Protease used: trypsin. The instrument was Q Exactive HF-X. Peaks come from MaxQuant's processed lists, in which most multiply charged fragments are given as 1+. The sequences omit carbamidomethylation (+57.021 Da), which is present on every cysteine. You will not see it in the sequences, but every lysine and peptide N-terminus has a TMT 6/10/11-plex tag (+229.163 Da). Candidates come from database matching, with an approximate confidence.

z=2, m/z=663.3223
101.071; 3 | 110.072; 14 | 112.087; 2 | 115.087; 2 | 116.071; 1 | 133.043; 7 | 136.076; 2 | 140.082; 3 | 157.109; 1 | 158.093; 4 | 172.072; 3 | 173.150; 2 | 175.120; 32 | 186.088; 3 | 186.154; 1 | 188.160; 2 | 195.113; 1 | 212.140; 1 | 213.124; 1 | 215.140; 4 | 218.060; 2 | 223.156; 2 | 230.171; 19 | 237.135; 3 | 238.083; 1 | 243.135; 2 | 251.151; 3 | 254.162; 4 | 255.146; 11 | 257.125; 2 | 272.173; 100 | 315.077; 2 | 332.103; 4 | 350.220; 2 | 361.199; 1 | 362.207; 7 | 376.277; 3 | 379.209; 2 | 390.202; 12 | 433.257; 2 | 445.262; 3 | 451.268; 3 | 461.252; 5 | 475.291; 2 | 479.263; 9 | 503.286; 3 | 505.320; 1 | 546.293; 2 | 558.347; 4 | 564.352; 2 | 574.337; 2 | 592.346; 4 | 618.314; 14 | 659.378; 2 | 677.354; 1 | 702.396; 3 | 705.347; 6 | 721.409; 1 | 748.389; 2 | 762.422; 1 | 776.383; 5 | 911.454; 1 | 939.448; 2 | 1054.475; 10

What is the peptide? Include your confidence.
CLDSAYDPR - almost certain, 99%

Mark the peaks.
imm R-NH3 (112.087); imm C(cam) (133.043); imm Y (136.076); y1-H2O (157.109); y1-NH3 (158.093); y1 (175.120); tag ion (230.171); y2-H2O (254.162); y2-NH3 (255.146); y2 (272.173); a1 (362.207); b1 (390.202); a2 (475.291); b2 (503.286); b3 (618.314); a4 (677.354); b4 (705.347); a5 (748.389); b5 (776.383); a6 (911.454); b6 (939.448); b7 (1054.475)

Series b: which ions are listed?
b1, b2, b3, b4, b5, b6 and b7.

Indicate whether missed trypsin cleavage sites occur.
No, none.

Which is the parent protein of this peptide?
Inositol polyphosphate 5-phosphatase OCRL (OCRL, Q01968), residues 811 to 819.